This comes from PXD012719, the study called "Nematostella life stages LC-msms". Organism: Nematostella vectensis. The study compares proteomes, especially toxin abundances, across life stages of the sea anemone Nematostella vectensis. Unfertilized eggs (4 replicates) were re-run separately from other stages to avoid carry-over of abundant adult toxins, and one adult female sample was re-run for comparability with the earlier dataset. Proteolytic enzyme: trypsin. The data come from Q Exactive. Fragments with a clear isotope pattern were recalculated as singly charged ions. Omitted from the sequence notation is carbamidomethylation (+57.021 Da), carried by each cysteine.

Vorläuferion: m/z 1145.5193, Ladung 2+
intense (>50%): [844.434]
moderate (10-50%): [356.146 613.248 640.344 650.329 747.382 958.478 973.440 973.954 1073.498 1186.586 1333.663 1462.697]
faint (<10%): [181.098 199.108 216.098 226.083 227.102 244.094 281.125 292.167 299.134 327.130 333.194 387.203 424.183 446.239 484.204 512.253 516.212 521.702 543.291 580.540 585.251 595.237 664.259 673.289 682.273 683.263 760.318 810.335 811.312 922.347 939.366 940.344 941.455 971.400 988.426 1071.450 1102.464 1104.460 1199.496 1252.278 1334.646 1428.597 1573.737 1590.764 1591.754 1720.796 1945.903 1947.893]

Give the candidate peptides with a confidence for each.
ENTPEEQEFLDNPPPGYKW
Probability: 0.99

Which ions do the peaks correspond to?
181.10,internal TP-H2O
199.11,internal TP
216.10,a2
226.08,b2-H2O
227.10,internal PE
244.09,b2
292.17,internal YK
327.13,b3-H2O
333.19,y2
356.15,internal PEE
424.18,b4-H2O
446.24,internal PGYK
484.20,internal PEEQ
512.25,internal PPPGY
543.29,internal PPGYK
613.25,internal PEEQE
640.34,internal PPPGYK
650.33,y5
682.27,b6-H2O
683.26,b6-NH3
747.38,y6
760.32,internal PEEQEF
810.34,b7-H2O
811.31,b7-NH3
844.43,y7
939.37,b8-H2O
940.34,b8-NH3
941.46,y8-NH3
958.48,y8
973.44,y16(2+)
1073.50,y9
1104.46,b9
1186.59,y10
1333.66,y11
1428.60,b12-H2O
1462.70,y12
1573.74,y13-NH3
1590.76,y13
1945.90,y16

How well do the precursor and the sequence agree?
Calculation gives m/z 1145.5186, hence an error of +0.6 ppm.

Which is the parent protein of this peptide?
DUF924-domain-containing protein (NEMVEDRAFT_v1g214160, A7SLK6), residues 236 to 254.